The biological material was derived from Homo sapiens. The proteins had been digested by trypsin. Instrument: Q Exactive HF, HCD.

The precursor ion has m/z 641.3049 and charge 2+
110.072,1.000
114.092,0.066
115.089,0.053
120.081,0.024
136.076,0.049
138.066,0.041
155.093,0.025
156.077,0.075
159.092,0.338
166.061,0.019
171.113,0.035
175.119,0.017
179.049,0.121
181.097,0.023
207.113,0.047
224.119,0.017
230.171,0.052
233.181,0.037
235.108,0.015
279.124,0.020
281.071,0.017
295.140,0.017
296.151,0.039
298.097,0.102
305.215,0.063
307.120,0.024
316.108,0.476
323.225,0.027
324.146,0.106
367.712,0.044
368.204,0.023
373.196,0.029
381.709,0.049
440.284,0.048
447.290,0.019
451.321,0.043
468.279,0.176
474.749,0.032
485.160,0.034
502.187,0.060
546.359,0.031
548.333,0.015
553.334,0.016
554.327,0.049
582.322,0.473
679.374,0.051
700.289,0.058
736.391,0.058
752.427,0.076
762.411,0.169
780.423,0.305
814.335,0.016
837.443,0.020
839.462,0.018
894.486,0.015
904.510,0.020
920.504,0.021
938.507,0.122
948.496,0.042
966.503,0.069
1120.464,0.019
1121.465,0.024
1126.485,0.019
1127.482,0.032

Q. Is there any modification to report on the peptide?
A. Yes. What should be reported: a TMTpro tag on the N-terminus and carbamidomethylation on C7.

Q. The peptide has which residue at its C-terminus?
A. Cysteine, written C.

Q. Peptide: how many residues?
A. Residue count: 7.

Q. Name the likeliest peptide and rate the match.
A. [+304.2071]-YNPTWHC[+57.0215]
ID confidence: 99%

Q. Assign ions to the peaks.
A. 179.049 y1, 316.108 y2, 502.187 y3, 700.289 y5, 814.335 y6, 468.279 b1, 582.322 b2, 679.374 b3, 780.423 b4, 966.503 b5, 298.097 y2-H2O, 762.411 b4-H2O, 948.496 b5-H2O, 440.284 a1, 554.327 a2, 752.427 a4, 938.507 a5, 296.151 int WH-CO, 324.146 int WH, 110.072 Imm-H, 136.076 Imm-Y, 159.092 Imm-W, 305.215 cleaved tag